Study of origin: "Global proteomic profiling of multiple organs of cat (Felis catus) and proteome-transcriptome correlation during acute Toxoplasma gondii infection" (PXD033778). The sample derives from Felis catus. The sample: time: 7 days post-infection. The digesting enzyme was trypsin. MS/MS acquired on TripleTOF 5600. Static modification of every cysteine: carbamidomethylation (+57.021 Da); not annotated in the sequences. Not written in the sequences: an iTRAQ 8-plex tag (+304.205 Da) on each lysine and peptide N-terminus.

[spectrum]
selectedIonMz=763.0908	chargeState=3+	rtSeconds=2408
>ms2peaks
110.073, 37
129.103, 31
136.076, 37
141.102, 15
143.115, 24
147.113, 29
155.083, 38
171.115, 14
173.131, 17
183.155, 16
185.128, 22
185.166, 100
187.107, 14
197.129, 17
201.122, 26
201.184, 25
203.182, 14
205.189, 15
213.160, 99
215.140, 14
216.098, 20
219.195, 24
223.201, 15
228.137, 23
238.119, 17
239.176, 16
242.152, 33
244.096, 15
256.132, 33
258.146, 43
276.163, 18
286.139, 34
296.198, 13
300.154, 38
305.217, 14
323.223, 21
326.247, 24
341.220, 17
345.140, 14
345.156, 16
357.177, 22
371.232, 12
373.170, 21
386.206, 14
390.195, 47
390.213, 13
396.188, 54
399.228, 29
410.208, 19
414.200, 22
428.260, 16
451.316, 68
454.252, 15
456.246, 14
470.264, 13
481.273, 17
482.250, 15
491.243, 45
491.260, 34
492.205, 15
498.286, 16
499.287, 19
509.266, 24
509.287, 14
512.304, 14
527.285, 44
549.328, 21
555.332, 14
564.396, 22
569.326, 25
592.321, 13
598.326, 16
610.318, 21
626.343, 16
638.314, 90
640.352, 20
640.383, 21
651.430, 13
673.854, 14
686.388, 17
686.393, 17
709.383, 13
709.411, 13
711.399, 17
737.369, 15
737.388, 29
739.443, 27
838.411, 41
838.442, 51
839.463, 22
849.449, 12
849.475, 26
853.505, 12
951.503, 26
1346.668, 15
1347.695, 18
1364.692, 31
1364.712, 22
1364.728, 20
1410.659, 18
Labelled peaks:
y1: 451.316
y2: 564.396
y3: 651.430
b2: 549.328
b3: 686.393
b4: 849.449
b9: 1410.659
y10-17^2+: 711.399
imm(H): 110.073
imm(Y): 136.076
Top hit: MLHYMTVDDLLSLK
Reliability: 0.90
Mods: only the fixed ones | Formula: C89[13C]14H171N23[15N]2O28S2 | Precursor error: -3.1 ppm | Backbone bonds with an ion: 7 of 13 | Measured neutral mass: 2286.251 Da | Order not fixed by the main ion series: M1-L2, M5-D9